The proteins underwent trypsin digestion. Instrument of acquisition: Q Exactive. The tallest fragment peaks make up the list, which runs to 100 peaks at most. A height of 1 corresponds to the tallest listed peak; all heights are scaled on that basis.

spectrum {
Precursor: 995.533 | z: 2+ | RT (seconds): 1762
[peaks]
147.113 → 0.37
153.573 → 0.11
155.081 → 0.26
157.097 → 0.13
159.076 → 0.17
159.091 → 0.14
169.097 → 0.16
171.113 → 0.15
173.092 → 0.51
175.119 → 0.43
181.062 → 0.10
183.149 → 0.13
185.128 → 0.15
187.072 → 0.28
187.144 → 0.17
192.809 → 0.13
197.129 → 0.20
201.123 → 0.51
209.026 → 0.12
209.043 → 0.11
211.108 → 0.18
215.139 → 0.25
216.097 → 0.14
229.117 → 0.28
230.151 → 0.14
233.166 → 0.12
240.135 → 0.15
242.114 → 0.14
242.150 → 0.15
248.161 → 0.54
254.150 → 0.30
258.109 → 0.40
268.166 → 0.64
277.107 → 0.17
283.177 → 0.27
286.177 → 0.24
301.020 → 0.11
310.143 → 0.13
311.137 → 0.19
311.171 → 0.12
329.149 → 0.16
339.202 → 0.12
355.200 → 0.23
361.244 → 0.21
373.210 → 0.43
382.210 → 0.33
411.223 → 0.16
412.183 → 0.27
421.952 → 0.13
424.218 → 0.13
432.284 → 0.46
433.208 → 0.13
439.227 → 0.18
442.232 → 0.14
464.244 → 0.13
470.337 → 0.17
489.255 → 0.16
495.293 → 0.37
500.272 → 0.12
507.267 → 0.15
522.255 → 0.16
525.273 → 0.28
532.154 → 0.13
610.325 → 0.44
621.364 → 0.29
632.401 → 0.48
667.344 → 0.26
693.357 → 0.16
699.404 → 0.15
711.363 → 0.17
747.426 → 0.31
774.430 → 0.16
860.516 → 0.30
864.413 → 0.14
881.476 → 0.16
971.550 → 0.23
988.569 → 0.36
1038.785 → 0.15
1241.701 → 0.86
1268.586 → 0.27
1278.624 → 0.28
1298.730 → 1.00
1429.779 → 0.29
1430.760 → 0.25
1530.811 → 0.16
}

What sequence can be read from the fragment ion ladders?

Precursor at m/z 995.533 and 2+, hence neutral mass 1989.051 Da.

From a start of water plus a proton (19.018), the y ions read from the C-terminal end:
y1 147.113: +128.095 = K
y2 248.161: +101.048 = T
y3 361.244: +113.083 = L/I
y4 432.284: +71.040 = A
y6 632.401: +200.117 = a mass that would fit L/I + S, or T + V
y7 747.426: +115.025 = D
y8 860.516: +113.090 = L/I
y9 988.569: +128.053 = Q
y(n) 1241.701: +253.132 = a stretch that the mass alone does not identify
y(n) 1298.730: +57.029 = G
y(n) 1429.779: +131.049 = M
y(n) 1530.811: +101.032 = T
MH+ exceeds the last y ion by 459.25, corresponding to a stretch that the mass alone does not identify

b ladder (N-terminus first), start = proton (1.007):
b2 173.092: +172.085 = a mass that would fit A + T
b3 286.177: +113.085 = L/I
b4 373.210: +87.033 = S

The complement of y 1530.811 lies 87.05 from b 373.210: S

Together the steps give <172.085>LSSTMG<253.132>QLD<200.117>ALTK, with each open stretch written as its mass. L is written for L/I.

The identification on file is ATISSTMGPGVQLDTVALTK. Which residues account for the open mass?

172.085 Da is AT, whose residues add up to 172.085.
253.132 Da is PGV, whose residues add up to 253.143.
200.117 Da is TV, whose residues add up to 200.116.
The whole peptide comes to 1989.045 Da, against 1989.051 measured.

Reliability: very strong
Fragment ions:
y_1 147.113
y_2 248.161
y_3 361.244
y_4 432.284
y_6 632.401
y_7 747.426
y_8 860.516
y_9 988.569
y_12 1241.701
y_12^2+ 621.364
y_13 1298.730
y_14 1429.779
y_15 1530.811
b_2 173.092
b_3 286.177
b_4 373.210
y_2-H2O 230.151
y_9-NH3 971.550
b_2-H2O 155.081
b_3-H2O 268.166
b_4-H2O 355.200
b_5-H2O 442.232
internal-GV 157.097
internal-VA 171.113
internal-AL 185.128
internal-TI-CO 187.144
internal-TI-H2O 197.129
internal-IS 201.123
internal-TI 215.139
internal-LD 229.117
internal-QL 242.150
internal-PGV 254.150
internal-GPGV 311.171
internal-PGVQ 382.210
internal-PGVQL 495.293
internal-PGVQLD 610.325